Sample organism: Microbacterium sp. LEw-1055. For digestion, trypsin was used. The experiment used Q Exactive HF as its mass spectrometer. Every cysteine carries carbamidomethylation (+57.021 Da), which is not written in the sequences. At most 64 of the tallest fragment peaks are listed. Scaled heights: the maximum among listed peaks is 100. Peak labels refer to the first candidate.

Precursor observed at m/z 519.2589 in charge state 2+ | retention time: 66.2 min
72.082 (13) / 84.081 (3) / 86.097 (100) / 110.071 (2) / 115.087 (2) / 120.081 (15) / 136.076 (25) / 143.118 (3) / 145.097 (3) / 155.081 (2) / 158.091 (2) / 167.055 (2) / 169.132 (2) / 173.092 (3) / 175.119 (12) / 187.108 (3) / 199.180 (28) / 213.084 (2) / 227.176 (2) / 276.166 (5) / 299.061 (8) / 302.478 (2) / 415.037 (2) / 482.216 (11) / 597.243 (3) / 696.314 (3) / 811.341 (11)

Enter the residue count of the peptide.
The peptide is 8 residues long.

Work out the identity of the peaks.
  175.12 y1 +R
  482.22 y3 +CF
  597.24 y4 +D
  696.31 y5 +V
  811.34 y6 +D
  227.18 b2 +LI
  158.09 y1-NH3
  199.18 a2
  72.08 imm V
  86.10 imm L/I
  120.08 imm F

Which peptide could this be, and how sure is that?
LIDVDCFR (99%)

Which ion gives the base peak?
m/z 86.097 corresponds to imm L/I, i.e. the immonium ion of leucine or isoleucine.

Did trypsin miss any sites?
Missed sites: 0.